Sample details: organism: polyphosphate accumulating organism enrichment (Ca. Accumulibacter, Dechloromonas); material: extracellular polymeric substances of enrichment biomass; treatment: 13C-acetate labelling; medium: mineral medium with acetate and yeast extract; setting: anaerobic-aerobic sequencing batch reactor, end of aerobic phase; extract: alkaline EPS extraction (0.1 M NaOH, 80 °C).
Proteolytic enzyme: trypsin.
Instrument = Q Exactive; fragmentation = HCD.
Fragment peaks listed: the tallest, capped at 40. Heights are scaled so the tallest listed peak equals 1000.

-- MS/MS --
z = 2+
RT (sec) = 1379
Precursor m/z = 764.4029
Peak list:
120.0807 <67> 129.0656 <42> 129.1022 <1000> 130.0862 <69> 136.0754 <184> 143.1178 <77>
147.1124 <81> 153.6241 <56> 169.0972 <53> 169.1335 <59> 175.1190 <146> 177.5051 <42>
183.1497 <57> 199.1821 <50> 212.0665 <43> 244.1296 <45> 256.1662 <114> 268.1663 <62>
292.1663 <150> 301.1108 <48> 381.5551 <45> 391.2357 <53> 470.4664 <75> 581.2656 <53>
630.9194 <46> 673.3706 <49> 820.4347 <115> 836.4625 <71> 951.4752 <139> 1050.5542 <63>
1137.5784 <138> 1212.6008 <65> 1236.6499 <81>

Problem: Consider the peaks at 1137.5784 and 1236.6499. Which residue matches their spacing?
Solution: The gap is 99.0715, which matches valine (V), residue mass 99.0684.

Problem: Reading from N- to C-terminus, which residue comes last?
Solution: R, that is, arginine.

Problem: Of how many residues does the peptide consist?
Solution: 14 residues in total.

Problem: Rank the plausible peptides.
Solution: YKVSVMFSAPTAAR
Posterior probability: 0.99

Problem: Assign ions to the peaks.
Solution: immonium Y = 136.0754; b2 = 292.1663; y1 = 175.1190; y9 = 951.4752; y11 = 1137.5784; y8 = 820.4347; y12 = 1236.6499; immonium F = 120.0807; y10 = 1050.5542; b3 = 391.2357; y7 = 673.3706; int. TAA = 244.1296

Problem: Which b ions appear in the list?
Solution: b2 and b3.